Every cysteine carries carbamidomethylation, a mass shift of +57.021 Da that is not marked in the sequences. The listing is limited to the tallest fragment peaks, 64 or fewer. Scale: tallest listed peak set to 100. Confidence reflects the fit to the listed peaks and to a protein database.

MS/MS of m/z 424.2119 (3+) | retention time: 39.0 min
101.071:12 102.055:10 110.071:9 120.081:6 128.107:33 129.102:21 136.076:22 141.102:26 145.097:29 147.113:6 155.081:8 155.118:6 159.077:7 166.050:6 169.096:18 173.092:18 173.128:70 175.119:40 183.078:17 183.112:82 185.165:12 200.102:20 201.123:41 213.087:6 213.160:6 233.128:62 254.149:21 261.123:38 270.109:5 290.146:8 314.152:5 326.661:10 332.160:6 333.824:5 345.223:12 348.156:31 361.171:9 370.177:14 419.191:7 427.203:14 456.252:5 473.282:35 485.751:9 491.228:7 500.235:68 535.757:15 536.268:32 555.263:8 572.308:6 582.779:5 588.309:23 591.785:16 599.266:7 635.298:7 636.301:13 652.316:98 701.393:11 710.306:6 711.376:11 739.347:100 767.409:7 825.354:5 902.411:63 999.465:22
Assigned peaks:
- 175.119: y1
- 290.146: y2
- 427.203: y3
- 555.263: y4
- 652.316: y5
- 326.661: y5^2
- 739.347: y6
- 370.177: y6^2
- 902.411: y7
- 999.465: y8
- 500.235: y8^2
- 333.824: y8^3
- 535.757: y9^2
- 201.123: b2
- 361.171: y6-H2O^2
- 491.228: y8-H2O^2
- 183.112: b2-H2O
- 254.149: b3-H2O
- 173.128: a2
- 141.102: int AP-CO
- 145.097: int TA-CO
- 155.081: int TA-H2O
- 169.096: int AP
- 173.092: int TA
- 233.128: int PY-CO
- 261.123: int PY
- 332.160: int APY
- 348.156: int PYS
- 419.191: int APYS
- 101.071: imm. Q
- 110.071: imm. H
- 136.076: imm. Y
Proposed sequence: VTAPYSPQHDR - confident, 99%
Mods: none
Theoretical neutral mass: 1269.6102 Da
Precursor error: +2.9 ppm
Share of listed intensity explained: 72%
Cleavages seen: 9 of 10
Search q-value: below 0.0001
Neutral mass: 1269.614 Da

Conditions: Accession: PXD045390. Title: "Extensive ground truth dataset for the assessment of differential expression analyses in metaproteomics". Digestion protease: trypsin. Instrument: Orbitrap Exploris 480 (fragmentation by HCD).